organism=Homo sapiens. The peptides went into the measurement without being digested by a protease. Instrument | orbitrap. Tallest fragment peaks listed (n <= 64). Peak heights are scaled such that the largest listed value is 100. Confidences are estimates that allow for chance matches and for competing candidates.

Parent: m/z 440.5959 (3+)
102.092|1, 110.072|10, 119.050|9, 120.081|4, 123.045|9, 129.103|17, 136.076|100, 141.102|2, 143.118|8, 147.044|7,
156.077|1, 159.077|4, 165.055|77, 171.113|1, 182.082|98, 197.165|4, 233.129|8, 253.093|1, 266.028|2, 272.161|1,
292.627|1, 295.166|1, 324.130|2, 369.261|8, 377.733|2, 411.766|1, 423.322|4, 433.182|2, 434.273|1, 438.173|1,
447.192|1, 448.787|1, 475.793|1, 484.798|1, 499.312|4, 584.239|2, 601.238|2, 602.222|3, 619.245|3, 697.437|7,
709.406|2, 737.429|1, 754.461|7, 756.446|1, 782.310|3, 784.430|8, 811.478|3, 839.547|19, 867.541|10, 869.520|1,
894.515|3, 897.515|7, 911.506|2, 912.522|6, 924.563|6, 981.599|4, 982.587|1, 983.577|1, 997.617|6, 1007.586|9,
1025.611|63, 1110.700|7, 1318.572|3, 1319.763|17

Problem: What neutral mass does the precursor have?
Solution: That works out to 1318.766 Da: (m/z − 1.00728) × 3.

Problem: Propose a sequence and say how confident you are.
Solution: KILRADGITGLY
Probability: 0.99

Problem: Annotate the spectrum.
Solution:
Imm-Y 136.08
y(1) 182.08
b(10) 1025.61
a(8) 839.55
precursor 1319.76
b(8) 867.54
int(GI-CO) 143.12
b(7) 754.46
b(6) 697.44
a(10) 997.62
int(TG) 159.08
b(7)^2 377.73
int(GIT) 272.16
b(8)^2 434.27
b(9)-H2O^2 475.79
int(GI) 171.11
y(2) 295.17
b(7)-NH3 737.43
b(9)^2 484.80

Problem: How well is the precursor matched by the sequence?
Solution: That is an error of +3.8 ppm, since the calculated m/z is 440.5942.